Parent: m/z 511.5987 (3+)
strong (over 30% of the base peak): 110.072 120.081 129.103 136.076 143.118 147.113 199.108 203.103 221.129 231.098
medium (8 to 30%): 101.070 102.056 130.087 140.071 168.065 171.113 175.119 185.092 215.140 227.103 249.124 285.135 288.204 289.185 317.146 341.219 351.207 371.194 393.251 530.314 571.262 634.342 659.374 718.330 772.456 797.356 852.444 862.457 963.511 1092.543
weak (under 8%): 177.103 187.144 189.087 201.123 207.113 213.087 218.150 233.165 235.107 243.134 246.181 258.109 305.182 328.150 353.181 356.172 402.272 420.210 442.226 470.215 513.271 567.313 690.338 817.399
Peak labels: b2+ at 231.098, a2+ at 203.103, F immonium at 120.081, H immonium at 110.072, y1-H2O+ at 129.103, y1+ at 147.113, y1-NH3+ at 130.087, y9+ at 963.511, E immonium at 102.056, y10+ at 1092.543, y4+ at 530.314, y8+ at 862.457, y3+ at 393.251, y2+ at 246.181, int FAH at 356.172, b2-H2O+ at 213.087, int PET at 328.150
Top candidate: TEIPETGGFAHFVK
How sure: very strong, 99%
Mods: none; Monoisotopic mass: 1531.7671 Da; Error: +4.7 ppm; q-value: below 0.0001; Source protein: CobQ/CobB/MinD/ParA nucleotide binding domain-containing protein (HMPREF9195_01577, A0AA87TG75); Protein positions: 276-289; Neutral mass: 1531.774 Da
Probable second peptide in the scan: TFIEQLAAK, charge 2, m/z 510.79; its peaks: y2+ at 218.150, b2+ at 249.124, y3+ at 289.185, y4+ at 402.272, y6+ at 659.374, y7+ at 772.456

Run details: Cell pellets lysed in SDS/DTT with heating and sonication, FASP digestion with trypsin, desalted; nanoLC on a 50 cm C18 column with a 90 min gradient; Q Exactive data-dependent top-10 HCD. Sample details: material: cell pellet. The protease used was trypsin. MS used: Q Exactive.